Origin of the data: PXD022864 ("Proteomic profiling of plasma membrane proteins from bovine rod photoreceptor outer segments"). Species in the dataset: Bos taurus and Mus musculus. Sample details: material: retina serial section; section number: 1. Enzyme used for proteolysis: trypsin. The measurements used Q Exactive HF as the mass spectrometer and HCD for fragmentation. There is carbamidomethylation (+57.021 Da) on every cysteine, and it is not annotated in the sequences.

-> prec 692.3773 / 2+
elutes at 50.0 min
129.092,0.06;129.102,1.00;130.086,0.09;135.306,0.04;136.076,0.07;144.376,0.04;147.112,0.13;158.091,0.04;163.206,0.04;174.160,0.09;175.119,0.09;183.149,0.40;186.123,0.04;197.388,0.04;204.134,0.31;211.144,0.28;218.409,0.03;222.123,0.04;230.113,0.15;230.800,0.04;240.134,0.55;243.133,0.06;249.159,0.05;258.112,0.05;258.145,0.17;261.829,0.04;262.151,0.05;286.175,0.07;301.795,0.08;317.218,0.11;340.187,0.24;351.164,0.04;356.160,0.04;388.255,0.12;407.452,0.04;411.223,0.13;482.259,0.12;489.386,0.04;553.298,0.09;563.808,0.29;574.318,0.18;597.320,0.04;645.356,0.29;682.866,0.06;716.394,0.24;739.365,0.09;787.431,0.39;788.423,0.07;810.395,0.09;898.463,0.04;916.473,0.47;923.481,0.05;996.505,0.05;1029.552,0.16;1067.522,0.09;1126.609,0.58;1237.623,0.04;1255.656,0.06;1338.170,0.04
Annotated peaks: 129.102 (y1-H2O), 130.086 (y1-NH3), 147.112 (y1), 183.149 (internal PL-CO), 186.123 (y2-H2O), 204.134 (y2), 211.144 (internal PL), 240.134 (b2-H2O), 243.133 (internal LE), 258.145 (b2), 317.218 (y3), 340.187 (internal EPL), 388.255 (y4), 411.223 (internal PLEA), 482.259 (internal PLEAA), 553.298 (internal PLEAAA), 563.808 (y12++), 574.318 (y6), 597.320 (b5), 645.356 (y7), 716.394 (y8), 787.431 (y9), 898.463 (y10-H2O), 916.473 (y10), 996.505 (b10), 1029.552 (y11), 1126.609 (y12), 1255.656 (y13)
Leading candidate: KEPLEAAAGEALGK
Reliability: 99%
Modifications: none
Formula: C60H102N16O21
Calculated mass: 1382.7405 Da
Bonds covered: 12 of 13
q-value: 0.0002
From protein: Retinol dehydrogenase (Rdh8, D3Z6W3)
Measured neutral mass: 1382.740 Da
Order not shown by the fragments: G9-E10